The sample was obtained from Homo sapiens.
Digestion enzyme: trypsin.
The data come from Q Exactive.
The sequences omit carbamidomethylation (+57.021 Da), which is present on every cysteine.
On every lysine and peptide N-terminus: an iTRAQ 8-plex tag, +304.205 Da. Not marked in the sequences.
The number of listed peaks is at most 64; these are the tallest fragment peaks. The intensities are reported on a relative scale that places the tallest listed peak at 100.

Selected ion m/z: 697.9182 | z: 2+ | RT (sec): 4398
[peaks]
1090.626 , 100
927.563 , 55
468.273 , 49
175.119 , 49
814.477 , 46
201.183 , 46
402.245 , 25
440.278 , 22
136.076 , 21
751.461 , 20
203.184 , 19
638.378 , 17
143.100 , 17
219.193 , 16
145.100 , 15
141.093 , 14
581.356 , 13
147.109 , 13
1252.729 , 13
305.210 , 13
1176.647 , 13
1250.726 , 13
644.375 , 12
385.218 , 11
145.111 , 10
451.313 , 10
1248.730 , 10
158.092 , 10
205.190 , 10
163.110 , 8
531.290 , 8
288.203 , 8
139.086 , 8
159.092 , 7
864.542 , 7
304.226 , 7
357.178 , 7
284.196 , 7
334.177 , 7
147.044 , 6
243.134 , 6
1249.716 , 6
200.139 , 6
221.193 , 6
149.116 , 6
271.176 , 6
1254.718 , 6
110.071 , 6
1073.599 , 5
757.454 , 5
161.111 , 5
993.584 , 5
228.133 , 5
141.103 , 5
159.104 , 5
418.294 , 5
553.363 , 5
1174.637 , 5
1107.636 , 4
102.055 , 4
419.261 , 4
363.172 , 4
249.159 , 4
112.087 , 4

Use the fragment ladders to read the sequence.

The precursor at m/z 697.9182, charge 2+, has a neutral mass of 1393.822 Da.

y series, C-terminal end first, starting from the mass of water plus a proton (19.018):
y1 175.119: +156.101 = R
y2 288.203: +113.084 = L/I
y3 402.245: +114.042 = N
y4 531.290: +129.045 = E
y5 644.375: +113.085 = L/I
y6 757.454: +113.079 = L/I
y7 814.477: +57.023 = G
y8 927.563: +113.086 = L/I
Step from the last y ion to MH+: 467.27 = Y with the terminal +304.21

b series | from N-terminus | start H+ (1.007):
b1 468.273: +467.266 = Y with the terminal +304.21
b2 581.356: +113.083 = L/I
b3 638.378: +57.022 = G
b4 751.461: +113.083 = L/I
b5 864.542: +113.081 = L/I
b6 993.584: +129.042 = E
b7 1107.636: +114.052 = N
What remains between the final b ion and the whole peptide (MH+, less water)? 269.18 = a gap that may be L/I + R (this step gives no order)

The matched sequence, YLGLLENLR, has a theoretical mass of 1393.824 Da. The masses do not tell L from I, so that choice is not read from the ladders.

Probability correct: 0.99
Explained peaks:
175.119 y1+ +R
288.203 y2+ +L
402.245 y3+ +N
531.290 y4+ +E
644.375 y5+ +L
757.454 y6+ +L
814.477 y7+ +G
927.563 y8+ +L
468.273 b1+ +Y
581.356 b2+ +L
638.378 b3+ +G
751.461 b4+ +L
864.542 b5+ +L
993.584 b6+ +E
1107.636 b7+ +N
158.092 y1-NH3+
271.176 y2-NH3+
385.218 y3-NH3+
1090.626 b7-NH3+
440.278 a1+
553.363 a2+
200.139 internal NL-CO
228.133 internal NL
243.134 internal LE
284.196 internal LGL
357.178 internal LEN
102.055 immonium E
112.087 immonium R-NH3
136.076 immonium Y
305.210 cleaved tag